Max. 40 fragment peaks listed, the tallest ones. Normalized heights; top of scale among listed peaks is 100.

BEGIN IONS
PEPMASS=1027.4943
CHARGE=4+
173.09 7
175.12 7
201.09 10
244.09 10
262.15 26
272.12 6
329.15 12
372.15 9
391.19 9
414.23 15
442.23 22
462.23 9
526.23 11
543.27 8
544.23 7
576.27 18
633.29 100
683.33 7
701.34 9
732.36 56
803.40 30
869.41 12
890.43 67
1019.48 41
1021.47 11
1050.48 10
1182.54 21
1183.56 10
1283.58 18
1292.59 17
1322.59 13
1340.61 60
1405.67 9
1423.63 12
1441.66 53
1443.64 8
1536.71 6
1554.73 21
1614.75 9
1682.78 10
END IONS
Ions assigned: no ion series assigned
Top candidate: no confident match
Neutral mass: 4105.948 Da

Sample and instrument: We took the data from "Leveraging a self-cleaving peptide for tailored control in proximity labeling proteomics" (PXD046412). Organism(s): Homo sapiens. Conditions of this sample: material: cells; extract: streptavidin pull-down of biotinylated proteins. Protease: trypsin. Spectra from Q Exactive HF. Fragment masses are of low resolution, good to about 0.5 m/z.